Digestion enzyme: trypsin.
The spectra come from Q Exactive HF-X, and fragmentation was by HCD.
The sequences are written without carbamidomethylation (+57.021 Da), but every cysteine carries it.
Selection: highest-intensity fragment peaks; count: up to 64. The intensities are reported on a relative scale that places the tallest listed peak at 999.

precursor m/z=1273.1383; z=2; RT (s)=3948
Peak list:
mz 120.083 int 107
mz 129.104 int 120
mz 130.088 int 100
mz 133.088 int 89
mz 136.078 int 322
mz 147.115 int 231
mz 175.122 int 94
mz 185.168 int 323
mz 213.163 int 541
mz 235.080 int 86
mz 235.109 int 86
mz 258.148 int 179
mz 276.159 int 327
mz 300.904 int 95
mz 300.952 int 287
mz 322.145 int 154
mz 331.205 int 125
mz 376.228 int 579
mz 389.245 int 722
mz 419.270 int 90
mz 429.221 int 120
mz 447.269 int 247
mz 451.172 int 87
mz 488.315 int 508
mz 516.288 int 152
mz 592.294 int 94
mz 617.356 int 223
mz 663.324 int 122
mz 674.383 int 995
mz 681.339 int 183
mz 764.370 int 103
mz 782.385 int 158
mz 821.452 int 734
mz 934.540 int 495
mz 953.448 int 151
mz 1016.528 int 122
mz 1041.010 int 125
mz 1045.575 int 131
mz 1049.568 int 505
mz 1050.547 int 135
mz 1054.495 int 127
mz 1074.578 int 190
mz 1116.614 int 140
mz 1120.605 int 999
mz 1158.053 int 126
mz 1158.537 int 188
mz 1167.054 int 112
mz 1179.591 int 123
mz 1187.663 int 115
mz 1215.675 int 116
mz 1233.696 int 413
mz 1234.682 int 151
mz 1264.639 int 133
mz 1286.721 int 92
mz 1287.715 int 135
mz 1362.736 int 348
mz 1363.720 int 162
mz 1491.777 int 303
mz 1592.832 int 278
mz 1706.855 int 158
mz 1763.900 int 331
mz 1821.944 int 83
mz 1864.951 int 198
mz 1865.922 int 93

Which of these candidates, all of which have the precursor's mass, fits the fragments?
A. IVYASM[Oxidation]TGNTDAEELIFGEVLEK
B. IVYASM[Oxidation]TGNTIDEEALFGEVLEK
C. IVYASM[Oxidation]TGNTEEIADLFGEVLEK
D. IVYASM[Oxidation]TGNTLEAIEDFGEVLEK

Result: C, IVYASM[Oxidation]TGNTEEIADLFGEVLEK.

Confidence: 0.99
Annotated peaks:
147.115 y1
276.159 y2
389.245 y3
488.315 y4
617.356 y5
674.383 y6
821.452 y7
934.540 y8
1049.568 y9
1120.605 y10
1233.696 y11
1362.736 y12
1491.777 y13
1592.832 y14
1706.855 y15
1763.900 y16
1864.951 y17
1167.054 y21++
213.163 b2
376.228 b3
447.269 b4
681.339 b6
782.385 b7
953.448 b9
1054.495 b10
129.104 y1-H2O
130.088 y1-NH3
258.148 y2-H2O
1215.675 y11-H2O
1041.010 y19-H2O++
1158.053 y21-H2O++
1158.537 y21-NH3++
516.288 b5-H2O
663.324 b6-H2O
764.370 b7-H2O
185.168 a2
419.270 a4
1264.639 parent-NH3++
235.080 internal-SM[Oxidation]
235.109 internal-YA
322.145 internal-YAS
120.083 Imm-F
136.078 Imm-Y